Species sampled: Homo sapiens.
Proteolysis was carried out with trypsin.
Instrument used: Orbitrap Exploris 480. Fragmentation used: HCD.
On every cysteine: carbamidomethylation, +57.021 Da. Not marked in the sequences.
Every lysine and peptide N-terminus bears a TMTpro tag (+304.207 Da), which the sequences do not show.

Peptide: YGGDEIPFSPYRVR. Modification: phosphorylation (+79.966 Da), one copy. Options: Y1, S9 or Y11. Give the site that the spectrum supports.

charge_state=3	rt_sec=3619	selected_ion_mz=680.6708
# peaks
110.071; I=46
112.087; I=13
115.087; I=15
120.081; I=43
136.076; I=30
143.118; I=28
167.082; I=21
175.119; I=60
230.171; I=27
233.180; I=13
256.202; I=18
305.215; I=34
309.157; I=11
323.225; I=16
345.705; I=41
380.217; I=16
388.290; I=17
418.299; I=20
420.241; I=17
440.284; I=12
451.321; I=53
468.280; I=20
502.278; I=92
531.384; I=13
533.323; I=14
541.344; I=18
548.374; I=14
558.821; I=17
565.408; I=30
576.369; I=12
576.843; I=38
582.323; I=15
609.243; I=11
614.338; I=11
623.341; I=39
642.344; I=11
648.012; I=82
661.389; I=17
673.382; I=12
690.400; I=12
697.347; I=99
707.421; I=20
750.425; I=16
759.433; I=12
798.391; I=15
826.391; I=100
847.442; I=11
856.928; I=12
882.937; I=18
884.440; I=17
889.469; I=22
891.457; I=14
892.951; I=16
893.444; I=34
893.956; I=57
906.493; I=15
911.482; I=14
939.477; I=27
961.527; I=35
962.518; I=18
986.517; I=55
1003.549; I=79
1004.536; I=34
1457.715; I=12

Result: site S9, YGGDEIPFS[+79.9663]PYRVR. On the basis of y5++ at 345.705 and y5 at 690.400, the site that fits is S9, not Y11. The evidence from b4 at 697.347, b5 at 826.391 and b6 at 939.477 fits S9 and not Y1.

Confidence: confident
Annotation: 175.119 [y1], 690.400 [y5], 345.705 [y5++], 468.280 [b1], 582.323 [b3], 697.347 [b4], 826.391 [b5], 939.477 [b6], 673.382 [y5-NH3], 759.433 [y6-H3PO4], 380.217 [y6-H3PO4++], 906.493 [y7-H3PO4], 1003.549 [y8-H3PO4], 502.278 [y8-H3PO4++], 558.821 [y9-H3PO4++], 623.341 [y10-H3PO4++], 440.284 [a1], 798.391 [a5], 911.482 [a6], 648.012 [prec-H3PO4+++], 112.087 [R-NH3 immonium], 120.081 [F immonium], 136.076 [Y immonium], 305.215 [cleaved tag]